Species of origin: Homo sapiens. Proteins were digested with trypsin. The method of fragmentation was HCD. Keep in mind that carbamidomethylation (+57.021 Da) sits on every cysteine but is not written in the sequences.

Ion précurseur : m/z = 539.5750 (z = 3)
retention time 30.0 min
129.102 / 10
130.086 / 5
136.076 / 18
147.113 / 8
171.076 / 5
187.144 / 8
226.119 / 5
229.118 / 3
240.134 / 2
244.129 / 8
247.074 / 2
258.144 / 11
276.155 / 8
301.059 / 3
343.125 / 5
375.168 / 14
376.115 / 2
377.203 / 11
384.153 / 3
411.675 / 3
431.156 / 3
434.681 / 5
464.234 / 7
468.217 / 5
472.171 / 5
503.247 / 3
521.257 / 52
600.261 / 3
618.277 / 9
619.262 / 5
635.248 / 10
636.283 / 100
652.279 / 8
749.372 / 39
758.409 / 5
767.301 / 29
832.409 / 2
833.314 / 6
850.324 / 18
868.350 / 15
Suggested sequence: KDMYNDTLN[Deamidated]GSTEK, 99%
Modifications: deamidation on N9 | Theoretical neutral mass: 1615.7036 Da | Precursor mass error: -0.2 ppm | Share of listed intensity explained: 84% | Cleavages seen: 11 of 13 | Protein's organism: Homo sapiens | Observed mass: 1615.703 Da
Ions assigned:
- y6, 636.283
- y5, 521.257
- y7, 749.372
- b6, 767.301
- Imm-Y, 136.076
- b7, 868.350
- b3, 375.168
- y3, 377.203
- y2-18, 258.144
- b5-17, 635.248
- y1-18, 129.102
- y6-18, 618.277
- b2, 244.129
- b5, 652.279
- y2, 276.155
- y1, 147.113
- y4, 464.234
- b2-18, 226.119
- y1-17, 130.086
- b7^2+, 434.681
- y6-17, 619.262
- b6^2+, 384.153
- y5-18, 503.247
- int LN[Deamidated], 229.118
- int DM, 247.074
- y8-18, 832.409